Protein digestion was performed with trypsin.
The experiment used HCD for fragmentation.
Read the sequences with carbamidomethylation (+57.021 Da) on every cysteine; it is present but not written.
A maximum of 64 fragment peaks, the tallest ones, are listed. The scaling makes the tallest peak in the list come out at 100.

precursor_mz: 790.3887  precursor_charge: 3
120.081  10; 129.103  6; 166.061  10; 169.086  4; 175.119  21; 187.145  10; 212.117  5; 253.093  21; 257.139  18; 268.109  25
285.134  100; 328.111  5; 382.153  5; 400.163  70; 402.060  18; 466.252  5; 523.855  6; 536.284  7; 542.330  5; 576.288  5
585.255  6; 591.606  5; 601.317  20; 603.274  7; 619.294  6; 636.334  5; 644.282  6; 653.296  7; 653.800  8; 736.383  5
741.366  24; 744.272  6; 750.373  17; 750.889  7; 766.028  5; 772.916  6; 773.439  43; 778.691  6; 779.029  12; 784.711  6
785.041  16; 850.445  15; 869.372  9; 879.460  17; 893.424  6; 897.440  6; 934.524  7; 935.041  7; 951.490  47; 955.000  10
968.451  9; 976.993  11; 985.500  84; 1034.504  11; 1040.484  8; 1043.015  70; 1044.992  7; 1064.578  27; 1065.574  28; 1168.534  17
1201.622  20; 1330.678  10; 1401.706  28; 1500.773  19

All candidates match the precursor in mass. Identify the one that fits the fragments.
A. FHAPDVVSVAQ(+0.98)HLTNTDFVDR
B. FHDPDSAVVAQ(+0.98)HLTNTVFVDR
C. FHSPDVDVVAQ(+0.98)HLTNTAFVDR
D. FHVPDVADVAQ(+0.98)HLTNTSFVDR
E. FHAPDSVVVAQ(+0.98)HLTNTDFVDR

B, namely FHDPDSAVVAQ(+0.98)HLTNTVFVDR. Series b and y, matched ions: 4 for A, 20 for B, 4 for C, 4 for D and 4 for E.

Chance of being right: 99%
Ions assigned:
285.134 b2+
985.500 y18++
400.163 b3+
1043.015 y19++
951.490 y8+
1065.574 y9+ isotope
1401.706 y12+
1064.578 y9+
741.366 y20+++
253.093 internal HD
175.119 y1+
601.317 y10++
1201.622 y10+
1500.773 y13+
257.139 a2+
1168.534 b11+
879.460 y16++
785.041 prec-NH3+++ isotope
850.445 y7+
976.993 y18-NH3++
1034.504 y19-NH3++
120.081 imm. F
1330.678 y11+
869.372 b8+
968.451 b9+
653.800 b12++ isotope
536.284 y4+
653.296 b12++
750.889 y13++
784.711 prec-NH3+++
644.282 b12-H2O++
382.153 b3-H2O+
328.111 internal DPD